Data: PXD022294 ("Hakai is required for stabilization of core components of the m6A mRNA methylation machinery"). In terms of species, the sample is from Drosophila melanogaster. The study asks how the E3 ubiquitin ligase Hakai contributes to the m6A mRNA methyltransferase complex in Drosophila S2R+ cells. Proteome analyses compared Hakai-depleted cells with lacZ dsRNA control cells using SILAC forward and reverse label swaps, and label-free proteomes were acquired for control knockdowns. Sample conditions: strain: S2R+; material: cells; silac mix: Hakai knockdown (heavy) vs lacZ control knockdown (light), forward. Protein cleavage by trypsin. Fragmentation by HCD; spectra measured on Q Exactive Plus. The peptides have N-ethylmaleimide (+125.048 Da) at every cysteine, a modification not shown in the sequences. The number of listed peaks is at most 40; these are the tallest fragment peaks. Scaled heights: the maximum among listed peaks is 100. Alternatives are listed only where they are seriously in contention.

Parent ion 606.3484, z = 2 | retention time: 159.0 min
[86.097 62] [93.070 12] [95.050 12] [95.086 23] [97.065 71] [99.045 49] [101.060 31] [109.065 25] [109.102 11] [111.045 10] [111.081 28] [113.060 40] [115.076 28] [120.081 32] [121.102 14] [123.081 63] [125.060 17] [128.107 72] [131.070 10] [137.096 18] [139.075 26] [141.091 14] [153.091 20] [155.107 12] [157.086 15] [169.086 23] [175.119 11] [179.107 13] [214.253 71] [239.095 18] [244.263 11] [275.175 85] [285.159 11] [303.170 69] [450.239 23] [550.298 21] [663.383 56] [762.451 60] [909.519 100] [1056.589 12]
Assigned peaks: 175.119 [y1 +R]; 550.298 [y4 +EFV]; 663.383 [y5 +I]; 762.451 [y6 +V]; 909.519 [y7 +F]; 1056.589 [y8 +F]; 303.170 [b2 +(+42.01)-LF]; 450.239 [b3 +F]; 285.159 [b2-H2O]; 128.107 [a1]; 275.175 [a2]; 86.097 [imm L/I]; 120.081 [imm F]
Sequence: (+42.01)-LFFVIEFVR
Reliability: 0.75
Lower-ranked matches: none close
Precursor neutral mass: 1210.682 Da